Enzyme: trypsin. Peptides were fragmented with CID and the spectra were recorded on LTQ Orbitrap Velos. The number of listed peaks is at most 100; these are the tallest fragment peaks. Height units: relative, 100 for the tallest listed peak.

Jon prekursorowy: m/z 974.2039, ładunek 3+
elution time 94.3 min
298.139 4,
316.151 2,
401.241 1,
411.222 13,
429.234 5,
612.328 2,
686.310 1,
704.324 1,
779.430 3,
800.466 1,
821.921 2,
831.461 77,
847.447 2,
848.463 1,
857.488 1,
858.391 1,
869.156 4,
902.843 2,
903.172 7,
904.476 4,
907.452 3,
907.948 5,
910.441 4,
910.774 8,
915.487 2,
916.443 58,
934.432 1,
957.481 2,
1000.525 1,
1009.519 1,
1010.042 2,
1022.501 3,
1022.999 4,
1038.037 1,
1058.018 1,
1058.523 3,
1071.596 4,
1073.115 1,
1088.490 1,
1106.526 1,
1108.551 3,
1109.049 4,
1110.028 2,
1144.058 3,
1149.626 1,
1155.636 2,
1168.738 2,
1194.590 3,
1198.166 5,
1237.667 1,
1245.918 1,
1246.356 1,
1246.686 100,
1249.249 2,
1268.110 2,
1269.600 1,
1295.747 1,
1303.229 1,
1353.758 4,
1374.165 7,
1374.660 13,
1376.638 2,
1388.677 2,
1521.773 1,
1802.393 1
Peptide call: DVTLPPGVTVLDDPNTVILHVIPPKAEA
Confidence: 90%
Mods: none | Molecular formula: C133H218N32O41 | Calculated mass: 2919.5957 Da | Error: -2.0 ppm | Matched intensity: 40% | Cleavages seen: 8 of 27 | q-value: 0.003
Identified fragments:
b3-H2O 298.139
b3 316.151
a4 401.241
b4-H2O 411.222
b4 429.234
y6 612.328
b8 779.430
y16-H2O^2 848.463
y16^2 857.488
y25^3 869.156
y26^3 902.843
y26^3 iso1 903.172
y20^2 1071.596
y22^2 1149.626
y23^2 1198.166
y24-H2O^2 1237.667
y24^2 1246.686
y25^2 1303.229
y26^2 1353.758